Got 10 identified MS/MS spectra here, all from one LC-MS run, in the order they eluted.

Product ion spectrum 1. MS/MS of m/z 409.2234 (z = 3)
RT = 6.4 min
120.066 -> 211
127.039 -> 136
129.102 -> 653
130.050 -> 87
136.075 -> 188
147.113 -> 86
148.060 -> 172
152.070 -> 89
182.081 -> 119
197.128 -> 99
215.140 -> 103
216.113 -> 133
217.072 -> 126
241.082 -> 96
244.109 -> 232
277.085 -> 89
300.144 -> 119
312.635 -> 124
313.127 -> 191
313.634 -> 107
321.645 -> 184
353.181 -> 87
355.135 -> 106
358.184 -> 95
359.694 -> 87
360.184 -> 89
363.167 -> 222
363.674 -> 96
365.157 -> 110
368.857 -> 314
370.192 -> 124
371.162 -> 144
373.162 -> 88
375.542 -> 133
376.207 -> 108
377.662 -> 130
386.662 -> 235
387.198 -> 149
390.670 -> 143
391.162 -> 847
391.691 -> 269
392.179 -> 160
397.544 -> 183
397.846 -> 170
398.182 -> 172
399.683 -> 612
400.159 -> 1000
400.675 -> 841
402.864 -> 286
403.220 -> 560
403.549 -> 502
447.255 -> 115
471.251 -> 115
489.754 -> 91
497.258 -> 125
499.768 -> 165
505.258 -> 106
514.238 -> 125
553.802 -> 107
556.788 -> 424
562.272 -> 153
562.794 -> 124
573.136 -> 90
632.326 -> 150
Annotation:
y1 120.066
y8^2+ 499.768
y9^2+ 556.788
b8^2+ 489.754
b9^2+ 553.802
y6-18^2+ 358.184
precursor-18^3+ 403.220
precursor-17^3+ 403.549
Possible peptides:
  LNKHEENLKT	90%
Protein's organism: Homo sapiens; Stretches of unproven order: K3-L8

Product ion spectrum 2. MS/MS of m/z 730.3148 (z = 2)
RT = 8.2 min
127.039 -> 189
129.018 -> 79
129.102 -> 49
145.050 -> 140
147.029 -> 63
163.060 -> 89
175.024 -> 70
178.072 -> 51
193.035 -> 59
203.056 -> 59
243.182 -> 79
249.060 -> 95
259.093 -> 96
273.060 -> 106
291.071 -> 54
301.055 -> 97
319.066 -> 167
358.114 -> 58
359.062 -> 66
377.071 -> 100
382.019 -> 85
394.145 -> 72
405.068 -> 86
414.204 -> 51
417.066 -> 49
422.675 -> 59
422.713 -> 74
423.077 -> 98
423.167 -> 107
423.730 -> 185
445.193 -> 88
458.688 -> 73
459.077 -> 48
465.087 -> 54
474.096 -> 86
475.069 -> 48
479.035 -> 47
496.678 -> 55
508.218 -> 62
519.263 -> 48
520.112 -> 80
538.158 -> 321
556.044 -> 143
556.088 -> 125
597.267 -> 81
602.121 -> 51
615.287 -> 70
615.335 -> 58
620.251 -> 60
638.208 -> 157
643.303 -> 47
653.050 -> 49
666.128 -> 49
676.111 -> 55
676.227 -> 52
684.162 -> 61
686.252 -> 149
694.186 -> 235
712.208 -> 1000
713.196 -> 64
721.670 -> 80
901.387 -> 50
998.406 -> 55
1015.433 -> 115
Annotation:
y4 445.193
b5 643.303
b7 901.387
b8 1015.433
b8^2+ 508.218
y2-18 259.093
b8-17 998.406
Possible peptides:
  [Acetyl]-SQKQEEENPAEE	90%
Protein's organism: Homo sapiens; Stretches of unproven order: S1-E5, P9-E12

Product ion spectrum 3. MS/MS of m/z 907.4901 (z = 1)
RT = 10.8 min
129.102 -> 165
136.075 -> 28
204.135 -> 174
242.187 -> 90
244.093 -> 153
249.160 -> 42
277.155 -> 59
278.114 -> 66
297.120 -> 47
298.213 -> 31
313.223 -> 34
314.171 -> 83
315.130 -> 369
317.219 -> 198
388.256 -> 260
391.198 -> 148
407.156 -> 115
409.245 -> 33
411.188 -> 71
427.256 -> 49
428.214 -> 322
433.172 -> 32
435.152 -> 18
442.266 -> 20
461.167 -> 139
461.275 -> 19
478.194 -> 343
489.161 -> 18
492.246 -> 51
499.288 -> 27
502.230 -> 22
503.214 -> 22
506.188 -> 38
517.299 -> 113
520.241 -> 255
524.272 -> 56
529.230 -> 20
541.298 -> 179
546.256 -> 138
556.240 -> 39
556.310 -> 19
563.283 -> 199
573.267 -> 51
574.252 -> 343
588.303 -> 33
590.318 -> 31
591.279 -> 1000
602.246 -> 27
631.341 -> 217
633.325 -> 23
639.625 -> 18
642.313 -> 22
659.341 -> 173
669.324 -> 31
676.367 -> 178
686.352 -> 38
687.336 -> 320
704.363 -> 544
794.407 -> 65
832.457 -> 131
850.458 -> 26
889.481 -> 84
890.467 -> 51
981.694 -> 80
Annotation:
y2 204.135
y3 317.219
y4 388.256
y5 517.299
y6 631.341
y7 794.407
b2 277.155
b3 391.198
b4 520.241
b5 591.279
b6 704.363
b7 832.457
y5-18 499.288
b4-18 502.230
b4-17 503.214
b5-18 573.267
b5-17 574.252
b6-18 686.352
b6-17 687.336
a2 249.160
a4 492.246
a5 563.283
a6 676.367
precursor-18 889.481
precursor-17 890.467
int LK 242.187
int NE 244.093
int YN 278.114
int NEA-18 297.120
int ALK 313.223
int EAL 314.171
int NEA 315.130
int YNE 407.156
int NEAL 428.214
int EALK 442.266
int YNEA 478.194
Y immonium 136.075
Possible peptides:
  IYNEALKG	99%
Protein's organism: Homo sapiens; Stretches of unproven order: none

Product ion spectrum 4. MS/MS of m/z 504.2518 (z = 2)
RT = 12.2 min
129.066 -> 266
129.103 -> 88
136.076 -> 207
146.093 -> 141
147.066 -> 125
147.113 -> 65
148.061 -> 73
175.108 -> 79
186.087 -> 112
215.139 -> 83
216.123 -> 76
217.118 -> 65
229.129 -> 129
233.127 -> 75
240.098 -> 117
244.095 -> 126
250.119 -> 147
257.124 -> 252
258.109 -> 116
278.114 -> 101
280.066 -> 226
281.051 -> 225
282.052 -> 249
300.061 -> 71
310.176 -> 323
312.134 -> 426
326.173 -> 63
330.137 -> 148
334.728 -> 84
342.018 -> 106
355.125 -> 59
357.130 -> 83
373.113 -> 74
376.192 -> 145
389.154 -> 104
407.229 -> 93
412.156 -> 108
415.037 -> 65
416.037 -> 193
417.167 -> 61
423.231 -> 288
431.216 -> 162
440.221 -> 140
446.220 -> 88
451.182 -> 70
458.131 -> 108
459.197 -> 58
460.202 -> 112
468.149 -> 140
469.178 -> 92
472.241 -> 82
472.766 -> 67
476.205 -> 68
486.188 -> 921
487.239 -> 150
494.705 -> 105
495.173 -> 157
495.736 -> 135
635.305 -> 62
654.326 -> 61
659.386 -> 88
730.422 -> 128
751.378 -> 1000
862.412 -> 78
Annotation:
y1 147.113
y2 310.176
y5 654.326
y6 751.378
y6^2+ 376.192
y7^2+ 440.221
b2 129.066
b3 257.124
y1-18 129.103
y7-17 862.412
y7-18^2+ 431.216
b3-17 240.098
a3 229.129
precursor-17^2+ 495.736
Y immonium 136.076
Possible peptides:
  AGQPTGWYK	99%
Protein's organism: Homo sapiens; Stretches of unproven order: A1-G2, T5-W7

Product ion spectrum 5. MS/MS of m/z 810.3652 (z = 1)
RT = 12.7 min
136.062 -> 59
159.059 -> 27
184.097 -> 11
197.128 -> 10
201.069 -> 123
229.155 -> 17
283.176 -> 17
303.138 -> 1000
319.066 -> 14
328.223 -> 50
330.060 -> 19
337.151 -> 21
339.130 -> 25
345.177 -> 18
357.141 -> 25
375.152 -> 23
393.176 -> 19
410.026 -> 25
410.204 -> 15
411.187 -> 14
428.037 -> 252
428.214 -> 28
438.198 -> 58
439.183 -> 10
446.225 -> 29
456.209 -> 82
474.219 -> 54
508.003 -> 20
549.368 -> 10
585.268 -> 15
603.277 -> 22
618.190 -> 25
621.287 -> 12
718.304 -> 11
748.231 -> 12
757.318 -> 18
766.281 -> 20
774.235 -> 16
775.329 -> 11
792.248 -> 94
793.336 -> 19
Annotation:
y3 337.151
b4 375.152
b5 474.219
b6 621.287
b4-18 357.141
b5-18 456.209
b6-18 603.277
b7-17 718.304
a5 446.225
precursor-17 793.336
Possible peptides:
  EGSTVFNG	90%
Protein's organism: Homo sapiens; Stretches of unproven order: E1-T4, N7-G8

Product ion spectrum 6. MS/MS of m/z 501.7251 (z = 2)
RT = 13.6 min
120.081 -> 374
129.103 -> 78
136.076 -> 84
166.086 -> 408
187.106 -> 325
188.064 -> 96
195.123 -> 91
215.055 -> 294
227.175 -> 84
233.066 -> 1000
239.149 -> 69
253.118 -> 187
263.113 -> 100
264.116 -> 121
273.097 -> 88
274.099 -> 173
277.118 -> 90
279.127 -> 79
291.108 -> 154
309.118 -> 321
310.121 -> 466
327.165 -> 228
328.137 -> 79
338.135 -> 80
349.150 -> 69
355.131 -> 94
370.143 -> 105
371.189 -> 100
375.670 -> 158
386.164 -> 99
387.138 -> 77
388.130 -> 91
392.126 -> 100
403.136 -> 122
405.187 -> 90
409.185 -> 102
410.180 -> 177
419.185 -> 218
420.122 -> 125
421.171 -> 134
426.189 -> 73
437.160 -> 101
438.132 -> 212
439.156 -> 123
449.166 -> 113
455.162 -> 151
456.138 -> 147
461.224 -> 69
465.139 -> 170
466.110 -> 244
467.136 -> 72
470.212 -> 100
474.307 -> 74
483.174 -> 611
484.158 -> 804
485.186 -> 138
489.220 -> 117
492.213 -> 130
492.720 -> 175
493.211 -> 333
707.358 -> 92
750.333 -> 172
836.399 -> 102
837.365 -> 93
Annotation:
y1 166.086
y2 253.118
b4 489.220
b6 750.333
b6^2+ 375.670
b7 837.365
b7^2+ 419.185
y3-18 349.150
y6-17^2+ 386.164
b7-18^2+ 410.180
a2 187.106
a4 461.224
precursor-18^2+ 492.720
precursor-17^2+ 493.211
F immonium 120.081
Possible peptides:
  DVHHFNSF	90%
Protein's organism: Homo sapiens; Stretches of unproven order: D1-H4, F5-N6

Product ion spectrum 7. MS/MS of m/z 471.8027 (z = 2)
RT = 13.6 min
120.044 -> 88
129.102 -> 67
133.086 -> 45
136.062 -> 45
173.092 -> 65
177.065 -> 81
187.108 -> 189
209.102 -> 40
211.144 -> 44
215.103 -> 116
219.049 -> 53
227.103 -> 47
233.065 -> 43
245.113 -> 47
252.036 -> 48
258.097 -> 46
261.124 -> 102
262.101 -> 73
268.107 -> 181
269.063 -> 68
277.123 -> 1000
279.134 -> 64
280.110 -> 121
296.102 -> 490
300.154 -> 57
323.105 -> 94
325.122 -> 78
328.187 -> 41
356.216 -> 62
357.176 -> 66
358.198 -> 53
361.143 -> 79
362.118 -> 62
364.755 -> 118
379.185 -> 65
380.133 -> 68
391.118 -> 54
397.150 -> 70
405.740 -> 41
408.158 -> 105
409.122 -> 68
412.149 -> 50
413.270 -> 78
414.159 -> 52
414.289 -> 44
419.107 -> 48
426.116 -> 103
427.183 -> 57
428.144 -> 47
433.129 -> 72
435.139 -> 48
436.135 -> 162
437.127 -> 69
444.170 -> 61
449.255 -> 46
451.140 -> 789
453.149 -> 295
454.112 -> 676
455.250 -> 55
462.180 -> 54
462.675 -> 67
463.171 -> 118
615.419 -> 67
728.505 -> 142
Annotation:
y5 615.419
y6 728.505
y6^2+ 364.755
y7^2+ 414.289
b2 215.103
b3 328.187
y1-18 129.102
a2 187.108
Possible peptides:
  DVIQIVKK	85%
Stretches of unproven order: Q4-K8

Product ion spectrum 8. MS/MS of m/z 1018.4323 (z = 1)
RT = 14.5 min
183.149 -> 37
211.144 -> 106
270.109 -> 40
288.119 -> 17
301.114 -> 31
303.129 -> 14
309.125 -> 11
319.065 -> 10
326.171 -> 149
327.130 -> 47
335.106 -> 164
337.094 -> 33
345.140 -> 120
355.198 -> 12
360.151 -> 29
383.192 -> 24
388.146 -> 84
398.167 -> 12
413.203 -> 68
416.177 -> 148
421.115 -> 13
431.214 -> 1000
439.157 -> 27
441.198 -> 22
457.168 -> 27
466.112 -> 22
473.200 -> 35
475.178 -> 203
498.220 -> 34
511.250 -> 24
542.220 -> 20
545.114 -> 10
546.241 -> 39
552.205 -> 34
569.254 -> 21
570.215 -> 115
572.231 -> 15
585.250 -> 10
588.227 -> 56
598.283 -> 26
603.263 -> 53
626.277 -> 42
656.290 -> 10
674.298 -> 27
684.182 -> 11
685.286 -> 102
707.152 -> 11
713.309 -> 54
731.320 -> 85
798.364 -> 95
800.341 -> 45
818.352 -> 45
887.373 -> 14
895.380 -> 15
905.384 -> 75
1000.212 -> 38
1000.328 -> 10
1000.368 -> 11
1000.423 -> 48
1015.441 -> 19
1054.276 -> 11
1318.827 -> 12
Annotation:
y4 431.214
y5 546.241
y6 603.263
y7 674.298
y8 731.320
y9 818.352
y10 905.384
b3 288.119
b4 345.140
b5 416.177
b6 473.200
b7 588.227
b9 798.364
y4-18 413.203
y6-18 585.250
y7-18 656.290
y8-18 713.309
y9-18 800.341
y10-18 887.373
b5-18 398.167
b7-18 570.215
b10-18 895.380
precursor-18 1000.423
int PL-28 183.149
int PL 211.144
int GDP 270.109
int GAGD 301.114
int SSGA 303.129
int DPL 326.171
int GDPL 383.192
int DPLD 441.198
Possible peptides:
  [Acetyl]-ASSGAGDPLDS	99%
Protein's organism: Homo sapiens; Stretches of unproven order: P8-L9, D10-S11

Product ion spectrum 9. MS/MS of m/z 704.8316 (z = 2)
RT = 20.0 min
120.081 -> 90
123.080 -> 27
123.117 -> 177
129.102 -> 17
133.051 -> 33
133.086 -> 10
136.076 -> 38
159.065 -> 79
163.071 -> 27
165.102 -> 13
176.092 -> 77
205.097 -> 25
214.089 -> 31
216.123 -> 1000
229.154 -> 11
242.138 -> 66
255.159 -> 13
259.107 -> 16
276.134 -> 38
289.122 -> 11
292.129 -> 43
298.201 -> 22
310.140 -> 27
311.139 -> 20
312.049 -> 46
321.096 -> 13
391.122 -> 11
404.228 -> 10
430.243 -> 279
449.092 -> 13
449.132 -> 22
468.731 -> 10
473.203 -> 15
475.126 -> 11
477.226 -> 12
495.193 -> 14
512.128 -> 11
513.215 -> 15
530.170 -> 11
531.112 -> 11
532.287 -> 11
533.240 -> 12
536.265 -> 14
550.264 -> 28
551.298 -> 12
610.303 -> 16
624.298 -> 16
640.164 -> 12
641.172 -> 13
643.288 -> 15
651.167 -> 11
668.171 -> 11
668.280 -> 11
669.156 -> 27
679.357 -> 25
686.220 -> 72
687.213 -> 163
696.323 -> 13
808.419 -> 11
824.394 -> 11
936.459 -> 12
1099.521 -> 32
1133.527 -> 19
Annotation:
y2 163.071
y3 310.140
y4 473.203
y9 1133.527
b2 276.134
b3 404.228
b4 551.298
b5 679.357
b7 936.459
b7^2+ 468.731
b8 1099.521
b8^2+ 550.264
y3-18 292.129
b2-17 259.107
precursor-17^2+ 696.323
F immonium 120.081
Y immonium 136.076
Possible peptides:
  FQKFQQEYFGS	99%
Protein's organism: Homo sapiens; Stretches of unproven order: F1-Q2, Q6-E7, G10-S11

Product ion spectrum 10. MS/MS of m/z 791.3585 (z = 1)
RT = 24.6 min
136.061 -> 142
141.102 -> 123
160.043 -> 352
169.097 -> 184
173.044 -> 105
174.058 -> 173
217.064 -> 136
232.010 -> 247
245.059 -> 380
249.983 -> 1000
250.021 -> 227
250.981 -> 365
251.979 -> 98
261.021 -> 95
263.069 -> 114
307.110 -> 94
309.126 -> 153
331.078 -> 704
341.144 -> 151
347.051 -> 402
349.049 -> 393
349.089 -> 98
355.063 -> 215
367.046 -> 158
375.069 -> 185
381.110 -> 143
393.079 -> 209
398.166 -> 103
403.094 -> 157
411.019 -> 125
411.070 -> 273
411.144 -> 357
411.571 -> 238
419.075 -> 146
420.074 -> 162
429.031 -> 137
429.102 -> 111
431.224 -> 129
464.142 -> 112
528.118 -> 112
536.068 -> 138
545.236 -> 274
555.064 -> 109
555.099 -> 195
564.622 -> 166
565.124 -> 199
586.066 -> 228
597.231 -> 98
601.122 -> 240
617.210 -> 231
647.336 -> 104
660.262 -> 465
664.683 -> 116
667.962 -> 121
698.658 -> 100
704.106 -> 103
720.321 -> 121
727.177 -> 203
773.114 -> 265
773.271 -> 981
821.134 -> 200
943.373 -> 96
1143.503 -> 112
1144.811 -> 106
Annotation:
y7 720.321
b2 169.097
b4 341.144
b5 398.166
b6 545.236
b7 660.262
a2 141.102
Possible peptides:
  APDGGFDL	90%
Protein's organism: Homo sapiens; Stretches of unproven order: D3-G4

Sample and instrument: The sample was obtained from Homo sapiens. Conditions of this sample: strain: A375; material: melanoma cells; genotype: wild type; extract: MHC class I immunopeptides (mild acid elution); method: Orbitrap Astral, data dependent acquisition. The spectra come from peptides that were not subjected to protease digestion. Dissociation method: HCD.